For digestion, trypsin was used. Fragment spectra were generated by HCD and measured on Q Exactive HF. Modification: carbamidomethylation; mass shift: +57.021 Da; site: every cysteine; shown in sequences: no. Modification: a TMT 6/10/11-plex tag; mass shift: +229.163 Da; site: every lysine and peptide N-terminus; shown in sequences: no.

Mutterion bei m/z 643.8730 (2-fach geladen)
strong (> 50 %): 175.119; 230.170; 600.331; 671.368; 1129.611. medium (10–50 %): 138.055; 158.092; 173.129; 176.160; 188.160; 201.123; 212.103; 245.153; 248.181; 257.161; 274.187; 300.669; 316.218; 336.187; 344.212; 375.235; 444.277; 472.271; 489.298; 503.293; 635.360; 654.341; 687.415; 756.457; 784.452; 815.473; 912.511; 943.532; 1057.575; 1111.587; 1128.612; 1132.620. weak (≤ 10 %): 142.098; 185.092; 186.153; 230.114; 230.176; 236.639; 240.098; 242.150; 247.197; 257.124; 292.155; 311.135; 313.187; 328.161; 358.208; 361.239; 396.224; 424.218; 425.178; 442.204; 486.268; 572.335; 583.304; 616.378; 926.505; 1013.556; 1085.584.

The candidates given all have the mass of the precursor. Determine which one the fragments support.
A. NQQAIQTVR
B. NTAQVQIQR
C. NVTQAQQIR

The peptide is NQQAIQTVR (A). Per candidate, the matched b and y ions number 15 for A, 4 for B and 4 for C.

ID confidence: high, 99%
Peak assignments:
175.119 y1
671.368 b4
230.170 cleaved tag
600.331 b3
784.452 b5
344.212 b1
158.092 y1-NH3
472.271 b2
173.129 TV-CO internal
912.511 b6
687.415 y6
316.218 a1
257.161 y2-NH3
274.187 y2
943.532 y8
212.103 QT-H2O internal
815.473 y7
201.123 TV internal
375.235 y3
503.293 y4
444.277 a2
756.457 a5
635.360 parent-NH3^2
654.341 b4-NH3
572.335 a3
616.378 y5
257.124 QQ internal
313.187 QAI internal
486.268 y4-NH3
242.150 IQ internal
230.114 QT internal
358.208 y3-NH3
328.161 QQA internal
1013.556 b7
926.505 y8-NH3
583.304 b3-NH3